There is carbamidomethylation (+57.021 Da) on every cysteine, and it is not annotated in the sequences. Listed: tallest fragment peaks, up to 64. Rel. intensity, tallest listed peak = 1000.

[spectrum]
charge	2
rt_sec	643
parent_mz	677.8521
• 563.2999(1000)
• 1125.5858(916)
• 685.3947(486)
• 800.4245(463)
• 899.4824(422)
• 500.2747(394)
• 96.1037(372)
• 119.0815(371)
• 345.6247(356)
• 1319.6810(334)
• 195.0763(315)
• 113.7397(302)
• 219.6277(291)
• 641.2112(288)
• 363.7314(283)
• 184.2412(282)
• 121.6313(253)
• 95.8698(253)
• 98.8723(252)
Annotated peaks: [(500.2747, "y4"), (685.3947, "y6 +GK"), (800.4245, "y7 +N[Deamidated]"), (899.4824, "y8 +V"), (1125.5858, "y10 +PE"), (563.2999, "y10++")]
Top hit: TQPEVN[Deamidated]GKPVER [good, 90%]
Formula: C57H95N17O21 | Mass error: +0.6 ppm | Backbone bonds with an ion: 5 of 11 | Source protein: Elongation factor 2 (ASPBRDRAFT_400991, A0A1L9UWY7) | Protein's organism: Aspergillus brasiliensis | Measured neutral mass: 1353.690 Da

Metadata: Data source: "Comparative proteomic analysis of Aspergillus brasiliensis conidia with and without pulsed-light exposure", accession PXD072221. This sample is of Aspergillus brasiliensis CBS 101740 origin. Experimental condition: strain: CBS 101740; material: conidia; treatment: pulsed light; dose: 1.24 J/cm2. Cleavage enzyme: trypsin. Mass spectrometer: Q Exactive HF.